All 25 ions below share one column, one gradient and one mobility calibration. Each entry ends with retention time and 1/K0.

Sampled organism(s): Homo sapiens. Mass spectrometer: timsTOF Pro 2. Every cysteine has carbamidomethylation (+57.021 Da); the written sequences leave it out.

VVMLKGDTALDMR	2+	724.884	25.2	1.024
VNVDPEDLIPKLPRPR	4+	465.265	39.3	0.794
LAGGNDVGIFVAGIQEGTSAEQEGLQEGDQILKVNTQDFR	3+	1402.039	51.2	1.234
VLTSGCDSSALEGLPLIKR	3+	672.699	36.4	0.938
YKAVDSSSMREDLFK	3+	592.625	21.3	0.839
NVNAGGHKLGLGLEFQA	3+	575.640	31.0	0.808
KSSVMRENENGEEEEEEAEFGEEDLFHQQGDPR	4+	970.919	27.5	1.078
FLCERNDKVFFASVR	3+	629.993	27.2	0.882
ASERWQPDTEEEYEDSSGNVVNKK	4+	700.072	17.8	0.944
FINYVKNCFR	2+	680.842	22.3	0.993
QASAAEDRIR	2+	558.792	7.8	0.883
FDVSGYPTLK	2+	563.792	28.2	0.875
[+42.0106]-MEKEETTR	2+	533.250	8.8	0.855
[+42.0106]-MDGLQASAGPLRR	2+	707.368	28.5	1.008
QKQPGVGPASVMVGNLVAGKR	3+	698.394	28.2	1.001
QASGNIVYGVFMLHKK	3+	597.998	30.1	0.905
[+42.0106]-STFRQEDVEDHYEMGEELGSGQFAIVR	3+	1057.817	41.4	1.058
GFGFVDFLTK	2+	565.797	47.7	0.861
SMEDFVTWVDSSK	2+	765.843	43.6	1.017
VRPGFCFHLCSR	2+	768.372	21.3	1.017
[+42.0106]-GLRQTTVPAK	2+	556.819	19.0	0.875
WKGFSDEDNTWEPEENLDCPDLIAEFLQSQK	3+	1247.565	51.4	1.124
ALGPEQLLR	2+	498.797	28.4	0.840
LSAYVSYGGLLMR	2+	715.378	39.9	1.018
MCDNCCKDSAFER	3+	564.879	9.7	0.811